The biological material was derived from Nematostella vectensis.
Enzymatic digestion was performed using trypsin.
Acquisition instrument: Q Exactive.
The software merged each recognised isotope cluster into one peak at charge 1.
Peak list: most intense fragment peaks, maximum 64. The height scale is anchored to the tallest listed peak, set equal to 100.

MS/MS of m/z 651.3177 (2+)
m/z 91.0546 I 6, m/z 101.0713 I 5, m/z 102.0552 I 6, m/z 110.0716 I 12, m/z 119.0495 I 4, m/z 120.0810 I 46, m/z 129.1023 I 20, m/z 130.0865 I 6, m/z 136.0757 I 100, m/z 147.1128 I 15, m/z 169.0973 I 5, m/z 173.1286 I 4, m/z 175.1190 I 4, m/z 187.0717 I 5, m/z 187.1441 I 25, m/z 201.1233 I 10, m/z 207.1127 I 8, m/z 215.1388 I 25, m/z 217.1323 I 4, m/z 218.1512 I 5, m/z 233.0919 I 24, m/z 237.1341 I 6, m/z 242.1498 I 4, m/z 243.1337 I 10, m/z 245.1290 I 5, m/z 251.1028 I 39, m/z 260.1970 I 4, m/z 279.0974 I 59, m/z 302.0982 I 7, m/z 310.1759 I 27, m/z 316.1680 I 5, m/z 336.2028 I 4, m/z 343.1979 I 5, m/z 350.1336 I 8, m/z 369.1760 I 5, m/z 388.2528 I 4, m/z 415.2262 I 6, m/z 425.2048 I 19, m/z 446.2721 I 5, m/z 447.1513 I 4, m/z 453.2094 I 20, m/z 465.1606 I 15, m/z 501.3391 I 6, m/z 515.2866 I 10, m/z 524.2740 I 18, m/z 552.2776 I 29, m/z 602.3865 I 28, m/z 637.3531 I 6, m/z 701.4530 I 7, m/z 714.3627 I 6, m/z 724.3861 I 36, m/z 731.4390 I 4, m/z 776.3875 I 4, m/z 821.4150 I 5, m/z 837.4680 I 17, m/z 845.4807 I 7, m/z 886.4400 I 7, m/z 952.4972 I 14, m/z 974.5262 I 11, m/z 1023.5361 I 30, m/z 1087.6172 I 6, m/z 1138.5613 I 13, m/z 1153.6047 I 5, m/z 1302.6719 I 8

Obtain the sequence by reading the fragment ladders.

A neutral mass of 1300.621 Da follows from the precursor at m/z 651.3177 with charge 2+.

With water plus a proton (19.018) as the starting point, the y ladder from the C-terminus reads:
y1 147.1128: +128.0950 = K
y2 310.1759: +163.0631 = Y
y3 425.2048: +115.0289 = D
y4 524.2740: +99.0692 = V
y5 637.3531: +113.0791 = L/I
y6 724.3861: +87.0330 = S
y7 837.4680: +113.0819 = L/I
y8 952.4972: +115.0292 = D
y9 1023.5361: +71.0389 = A
y10 1138.5613: +115.0252 = D
From: last y ion; to: whole peptide (MH+); difference: 163.07 = Y

We read the b series from the N-terminus, starting from a proton (1.007):
b2 279.0974: +278.0901 = a mass that would fit D + Y, or F + M, or M + M(+15.99)
b3 350.1336: +71.0362 = A
b4 465.1606: +115.0270 = D

Spectrum assigned to YDADISLVDYK (calc. 1300.619 Da). The steps do not tell L from I, so the letters chosen there are not shown by the ladders.

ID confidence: firm, 99%
Peak labels: 136.0757 (imm. Y) | 279.0974 (b_2) | 251.1028 (a_2) | 724.3861 (y_6) | 1023.5361 (y_9) | 310.1759 (y_2) | 129.1023 (y_1-H2O) | 425.2048 (y_3) | 524.2740 (y_4) | 837.4680 (y_7) | 147.1128 (y_1) | 465.1606 (b_4) | 952.4972 (y_8) | 1138.5613 (y_10) | 201.1233 (int(IS)) | 350.1336 (b_3) | 302.0982 (int(DAD)) | 130.0865 (y_1-NH3) | 637.3531 (y_5) | 187.0717 (int(DA)) | 447.1513 (b_4-H2O) | 173.1286 (int(IS-CO))